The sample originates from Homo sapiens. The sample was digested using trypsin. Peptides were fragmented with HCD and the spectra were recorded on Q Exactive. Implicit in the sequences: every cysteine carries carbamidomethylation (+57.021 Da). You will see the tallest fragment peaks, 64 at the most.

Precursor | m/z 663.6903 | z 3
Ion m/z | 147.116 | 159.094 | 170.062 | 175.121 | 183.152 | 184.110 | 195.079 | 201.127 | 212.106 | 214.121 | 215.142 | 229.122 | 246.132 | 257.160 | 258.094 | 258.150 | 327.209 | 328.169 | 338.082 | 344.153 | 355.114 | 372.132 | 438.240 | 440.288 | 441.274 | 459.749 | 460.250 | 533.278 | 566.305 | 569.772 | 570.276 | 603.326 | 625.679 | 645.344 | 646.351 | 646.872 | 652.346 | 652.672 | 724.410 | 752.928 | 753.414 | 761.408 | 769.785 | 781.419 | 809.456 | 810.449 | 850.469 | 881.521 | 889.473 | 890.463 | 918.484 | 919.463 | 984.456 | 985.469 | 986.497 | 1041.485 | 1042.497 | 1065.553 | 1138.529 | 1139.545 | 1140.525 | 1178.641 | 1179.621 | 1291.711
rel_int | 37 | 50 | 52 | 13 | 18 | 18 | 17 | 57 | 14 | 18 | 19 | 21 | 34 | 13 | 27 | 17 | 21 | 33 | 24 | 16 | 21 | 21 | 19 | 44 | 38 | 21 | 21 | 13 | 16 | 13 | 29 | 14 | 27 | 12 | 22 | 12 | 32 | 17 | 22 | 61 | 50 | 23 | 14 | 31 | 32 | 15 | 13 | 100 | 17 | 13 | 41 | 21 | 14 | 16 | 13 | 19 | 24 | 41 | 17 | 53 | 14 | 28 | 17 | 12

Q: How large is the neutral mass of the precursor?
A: 1988.049 Da. Working: subtract the proton mass 1.00728 from the m/z, then multiply by 3.

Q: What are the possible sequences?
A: NPCIGGVILFHETLYQK (near certain)

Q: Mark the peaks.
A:
147.116 → y1
184.110 → a2
195.079 → b2-17
212.106 → b2
214.121 → internal GGV
258.150 → y2-17
327.209 → internal IGGV
355.114 → b3-17
372.132 → b3
438.240 → y3
459.749 → y7(2+)
460.250 → y7(2+) iso1
533.278 → y8(2+)
646.351 → y10(2+)
724.410 → y12(2+)
752.928 → y13(2+)
781.419 → y6
809.456 → y14(2+)
889.473 → y15(2+)
918.484 → y7
1065.553 → y8
1178.641 → y9
1291.711 → y10

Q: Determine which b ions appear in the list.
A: b2 and b3.

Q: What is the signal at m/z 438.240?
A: What appears at m/z 438.240 is y3, namely the last 3 residues (YQK), charge 1+.